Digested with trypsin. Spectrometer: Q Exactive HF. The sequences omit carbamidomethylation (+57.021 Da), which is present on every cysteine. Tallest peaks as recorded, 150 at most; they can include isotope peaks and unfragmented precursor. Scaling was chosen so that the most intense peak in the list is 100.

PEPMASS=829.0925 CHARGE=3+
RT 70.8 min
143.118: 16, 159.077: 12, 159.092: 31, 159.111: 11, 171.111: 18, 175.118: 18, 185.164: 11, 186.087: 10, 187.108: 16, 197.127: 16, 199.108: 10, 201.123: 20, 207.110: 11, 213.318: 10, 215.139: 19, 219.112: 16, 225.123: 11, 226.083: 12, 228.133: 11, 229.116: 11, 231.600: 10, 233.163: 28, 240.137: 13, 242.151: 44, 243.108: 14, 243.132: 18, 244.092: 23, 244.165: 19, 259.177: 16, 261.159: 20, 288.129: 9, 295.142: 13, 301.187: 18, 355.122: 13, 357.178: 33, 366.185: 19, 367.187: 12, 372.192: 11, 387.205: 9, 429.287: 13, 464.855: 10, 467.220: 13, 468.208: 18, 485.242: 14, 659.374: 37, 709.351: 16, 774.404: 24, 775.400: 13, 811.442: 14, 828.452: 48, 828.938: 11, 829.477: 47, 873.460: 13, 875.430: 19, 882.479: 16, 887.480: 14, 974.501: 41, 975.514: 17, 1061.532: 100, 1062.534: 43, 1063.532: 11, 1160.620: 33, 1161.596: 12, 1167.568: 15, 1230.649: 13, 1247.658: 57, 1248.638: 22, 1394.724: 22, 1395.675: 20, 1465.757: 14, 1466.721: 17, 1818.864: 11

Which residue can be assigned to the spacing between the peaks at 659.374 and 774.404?
The difference is 115.030, which corresponds to aspartate (D), residue mass 115.027.

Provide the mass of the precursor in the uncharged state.
2484.256 Da, where the mass equals 3 times (m/z − 1.00728).

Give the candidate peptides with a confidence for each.
1) AGLQNELFFAFSVSSLDTEKGPK | 0.99

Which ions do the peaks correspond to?
242.151 [b3], 244.165 [y2], 301.187 [y3], 357.178 [int NEL], 366.185 [int FFA], 429.287 [y4], 467.220 [b5-NH3], 659.374 [y6], 709.351 [b7-NH3], 774.404 [y7], 873.460 [b8], 887.480 [y8], 974.501 [y9], 1061.532 [y10], 1062.534 [y10 isotope], 1063.532 [y10 2nd isotope], 1160.620 [y11], 1230.649 [y12-NH3], 1247.658 [y12], 1394.724 [y13], 1465.757 [y14]

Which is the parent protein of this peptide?
Zona pellucida-binding protein 1 (ZPBP, Q9BS86), residues 224 to 246.

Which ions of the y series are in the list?
y2, y3, y4, y6, y7, y8, y9, y10, y11, y12, y13 and y14.

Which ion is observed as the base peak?
The peak at m/z 1061.532 is assigned to y10, which represents the last 10 residues (SSLDTEKGPK), charge 1+.